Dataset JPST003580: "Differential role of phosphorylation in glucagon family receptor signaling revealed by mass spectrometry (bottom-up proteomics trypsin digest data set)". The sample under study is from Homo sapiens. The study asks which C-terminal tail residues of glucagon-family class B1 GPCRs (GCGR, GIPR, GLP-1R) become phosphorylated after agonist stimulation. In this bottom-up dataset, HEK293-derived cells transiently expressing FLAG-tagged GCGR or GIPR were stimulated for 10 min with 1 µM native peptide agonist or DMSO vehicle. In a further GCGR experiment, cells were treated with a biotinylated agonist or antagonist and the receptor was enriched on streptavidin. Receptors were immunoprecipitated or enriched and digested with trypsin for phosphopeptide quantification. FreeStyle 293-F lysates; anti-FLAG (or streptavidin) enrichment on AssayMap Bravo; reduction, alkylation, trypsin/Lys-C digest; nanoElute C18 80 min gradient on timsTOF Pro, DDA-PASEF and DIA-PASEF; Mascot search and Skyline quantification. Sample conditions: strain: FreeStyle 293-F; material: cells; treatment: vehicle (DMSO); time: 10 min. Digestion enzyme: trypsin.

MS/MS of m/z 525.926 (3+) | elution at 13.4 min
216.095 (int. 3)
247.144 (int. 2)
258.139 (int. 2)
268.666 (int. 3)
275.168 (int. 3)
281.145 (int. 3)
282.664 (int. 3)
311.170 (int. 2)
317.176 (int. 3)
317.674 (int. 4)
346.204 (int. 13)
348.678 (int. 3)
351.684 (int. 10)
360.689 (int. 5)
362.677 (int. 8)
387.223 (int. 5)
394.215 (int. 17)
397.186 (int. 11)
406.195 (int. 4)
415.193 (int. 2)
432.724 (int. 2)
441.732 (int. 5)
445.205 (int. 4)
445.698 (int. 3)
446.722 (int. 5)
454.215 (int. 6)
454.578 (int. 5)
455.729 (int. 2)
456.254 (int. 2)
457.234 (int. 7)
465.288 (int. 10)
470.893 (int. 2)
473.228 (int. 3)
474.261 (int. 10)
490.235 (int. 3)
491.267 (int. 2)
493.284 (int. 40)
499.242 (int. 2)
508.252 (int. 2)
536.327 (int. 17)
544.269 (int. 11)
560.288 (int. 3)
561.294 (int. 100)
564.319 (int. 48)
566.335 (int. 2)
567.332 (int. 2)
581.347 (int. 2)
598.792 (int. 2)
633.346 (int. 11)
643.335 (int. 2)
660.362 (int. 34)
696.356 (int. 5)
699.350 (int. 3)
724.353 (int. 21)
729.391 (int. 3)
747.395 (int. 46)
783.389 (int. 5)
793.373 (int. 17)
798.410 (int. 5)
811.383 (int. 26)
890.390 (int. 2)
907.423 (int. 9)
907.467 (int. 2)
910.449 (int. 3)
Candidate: [Carbamidomethyl]-MRPGVAC[Carbamidomethyl]SVSQAQK
ID confidence: 0.45
Next best: M[Carbamidomethyl]RPGVAC[Carbamidomethyl]SVSQAQK (0.10); something else (0.45)
Ion assignments, taking the likeliest candidate: 561.294 (y5); 747.395 (y7); 660.362 (y6); 346.204 (y3); 544.269 (y5-NH3); 474.261 (y4); 907.423 (y8); 457.234 (y4-NH3); 454.215 (y8 2+); 445.205 (y8-H2O 2+); 729.391 (y7-H2O); 275.168 (y2); 317.176 (a2); 216.095 (int. SQ); 281.145 (y5 2+); 445.698 (y8-NH3 2+); 643.335 (y6-NH3); 258.139 (y2-NH3); 415.193 (b7 2+); 890.390 (y8-NH3); 499.242 (b4); 456.254 (y4-H2O)